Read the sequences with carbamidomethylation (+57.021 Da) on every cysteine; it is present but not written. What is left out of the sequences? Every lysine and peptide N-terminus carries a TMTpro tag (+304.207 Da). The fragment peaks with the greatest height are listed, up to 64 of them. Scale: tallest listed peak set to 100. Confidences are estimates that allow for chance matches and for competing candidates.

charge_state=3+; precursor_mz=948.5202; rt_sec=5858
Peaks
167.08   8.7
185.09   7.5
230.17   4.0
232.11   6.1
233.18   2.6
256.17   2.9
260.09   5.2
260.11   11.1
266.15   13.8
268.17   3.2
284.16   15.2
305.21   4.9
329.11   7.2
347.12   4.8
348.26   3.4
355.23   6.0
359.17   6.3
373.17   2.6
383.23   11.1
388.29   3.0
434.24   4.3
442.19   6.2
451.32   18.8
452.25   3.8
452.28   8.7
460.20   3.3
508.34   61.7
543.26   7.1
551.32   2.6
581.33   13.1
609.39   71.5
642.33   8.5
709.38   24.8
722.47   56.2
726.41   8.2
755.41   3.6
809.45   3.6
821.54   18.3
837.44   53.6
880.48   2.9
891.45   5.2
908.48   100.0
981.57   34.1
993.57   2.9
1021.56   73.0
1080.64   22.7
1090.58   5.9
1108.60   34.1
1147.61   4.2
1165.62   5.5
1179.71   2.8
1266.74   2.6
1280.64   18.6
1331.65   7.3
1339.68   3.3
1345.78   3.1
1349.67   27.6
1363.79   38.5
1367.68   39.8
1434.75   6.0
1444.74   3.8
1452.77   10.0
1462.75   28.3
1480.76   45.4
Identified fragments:
* 451.32 = y1
* 508.34 = y2
* 609.39 = y3
* 722.47 = y4
* 821.54 = y5
* 981.57 = y6
* 1080.64 = y7
* 1179.71 = y8
* 1266.74 = y9
* 1363.79 = y10
* 452.28 = b1
* 581.33 = b2
* 709.38 = b3
* 837.44 = b4
* 908.48 = b5
* 1021.56 = b6
* 1108.60 = b7
* 1165.62 = b8
* 1280.64 = b9
* 1367.68 = b10
* 1480.76 = b11
* 1345.78 = y10-18
* 891.45 = b5-17
* 1090.58 = b7-18
* 1147.61 = b8-18
* 1349.67 = b10-18
* 1462.75 = b11-18
* 809.45 = a4
* 880.48 = a5
* 993.57 = a6
* 1339.68 = a10
* 1452.77 = a11
* 167.08 = int PS-18
* 185.09 = int PS
* 232.11 = int VC-28
* 260.09 = int SGD
* 260.11 = int VC
* 266.15 = int PSV-18
* 284.16 = int PSV
* 347.12 = int SGDS
* 359.17 = int VVC
* 373.17 = int LSGD
* 383.23 = int PSVV
* 543.26 = int PSVVC
* 642.33 = int PSVVCV
* 305.21 = tag ion
Best hit: FEQQALSGDSLPSVVCVITGK
Probability: 99%
Modifications: only the fixed ones | Calculated monoisotopic mass: 2842.5396 Da | Mass error: -0.3 ppm | Protein's organism: Rattus norvegicus | Observed mass: 2842.539 Da

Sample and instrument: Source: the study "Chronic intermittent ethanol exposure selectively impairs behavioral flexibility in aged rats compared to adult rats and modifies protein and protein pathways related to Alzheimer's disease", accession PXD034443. Organism(s): Rattus norvegicus. Recorded for this sample: material: hippocampus; time: aged (70 weeks old at start); tmt mix: ethanol gavage and water gavage rats; fraction: 10. enzyme=trypsin. The instrument in this experiment was Q Exactive HF.